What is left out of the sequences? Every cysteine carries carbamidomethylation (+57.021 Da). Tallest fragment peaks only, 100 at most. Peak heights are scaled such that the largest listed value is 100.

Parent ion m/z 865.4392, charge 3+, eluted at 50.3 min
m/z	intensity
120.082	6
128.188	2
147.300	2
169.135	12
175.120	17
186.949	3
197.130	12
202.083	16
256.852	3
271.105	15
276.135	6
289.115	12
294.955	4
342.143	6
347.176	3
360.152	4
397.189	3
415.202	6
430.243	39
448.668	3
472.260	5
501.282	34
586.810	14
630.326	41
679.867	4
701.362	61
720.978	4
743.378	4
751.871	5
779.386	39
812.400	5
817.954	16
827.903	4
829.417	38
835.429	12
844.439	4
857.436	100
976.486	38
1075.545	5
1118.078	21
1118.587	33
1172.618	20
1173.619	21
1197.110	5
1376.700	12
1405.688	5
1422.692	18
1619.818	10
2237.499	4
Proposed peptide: [+42.0106]-SNSAPLIHGLSDTSPVFQAEAPSAR, 90%
Modifications: acetylation on the N-terminus
Precursor mass error: +7.1 ppm
Intensity explained: 57%
Protein: PPP2R1A-PPP2R2A-interacting phosphatase regulator 1 (PABIR1, Q96E09)
Location: 35-59
Protein's organism: Homo sapiens
Precursor neutral mass: 2593.296 Da
Assignments: 120.08 immonium F | 169.14 int(PV-CO) | 175.12 y1 | 197.13 int(PV) | 202.08 int(NS) | 276.14 int(FQ) | 347.18 int(FQA) | 430.24 y4 | 472.26 int(PVFQ) | 501.28 y5 | 586.81 y11^2 | 630.33 y6 | 701.36 y7 | 751.87 b15-NH3^2 | 812.40 y8-NH3 | 829.42 y8 | 844.44 b8-H2O | 976.49 y9 | 1075.55 y10 | 1172.62 y11 | 1173.62 y11 13C | 1405.69 b14-NH3 | 1422.69 b14

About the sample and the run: Sample: Homo sapiens. The sample was digested using trypsin. The method of fragmentation was HCD.